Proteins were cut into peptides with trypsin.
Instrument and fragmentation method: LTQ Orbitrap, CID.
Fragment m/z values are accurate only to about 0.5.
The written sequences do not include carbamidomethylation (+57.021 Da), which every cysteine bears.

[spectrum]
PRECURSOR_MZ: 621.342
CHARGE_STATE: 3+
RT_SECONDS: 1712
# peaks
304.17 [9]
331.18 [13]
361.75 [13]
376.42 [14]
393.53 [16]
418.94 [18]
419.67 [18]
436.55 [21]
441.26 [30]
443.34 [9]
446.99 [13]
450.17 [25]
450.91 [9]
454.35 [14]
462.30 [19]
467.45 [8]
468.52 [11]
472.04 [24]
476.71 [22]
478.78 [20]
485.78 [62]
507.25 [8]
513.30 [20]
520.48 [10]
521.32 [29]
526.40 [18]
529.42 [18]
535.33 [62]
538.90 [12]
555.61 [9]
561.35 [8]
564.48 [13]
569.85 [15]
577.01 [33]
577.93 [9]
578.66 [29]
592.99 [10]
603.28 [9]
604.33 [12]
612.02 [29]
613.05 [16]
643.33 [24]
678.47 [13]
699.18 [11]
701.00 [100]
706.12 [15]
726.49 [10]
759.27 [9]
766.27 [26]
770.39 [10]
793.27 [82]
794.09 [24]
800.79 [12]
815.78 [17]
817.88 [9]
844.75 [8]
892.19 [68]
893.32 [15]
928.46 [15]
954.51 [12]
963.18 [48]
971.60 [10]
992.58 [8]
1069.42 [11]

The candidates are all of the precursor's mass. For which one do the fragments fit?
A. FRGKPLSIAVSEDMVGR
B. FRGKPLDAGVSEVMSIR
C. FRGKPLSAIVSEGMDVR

A. The matched b and y ions number 22 for A, 8 for B and 16 for C.

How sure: 99%
Annotated peaks:
304.17: b2
331.18: y3
393.53: b7 2+
441.26: b8-H2O 2+
450.17: b8 2+
472.04: b4-NH3
485.78: b9 2+
535.33: b10 2+
538.90: y10 2+
577.01: y5
577.93: y5 isotope
578.66: b11 2+
643.33: b12 2+
699.18: b6
701.00: b13 2+
706.12: y6
766.27: b14 2+
793.27: y7
794.09: y7 isotope
815.78: b15 2+
892.19: y8
893.32: y8 isotope
963.18: y9
1069.42: b10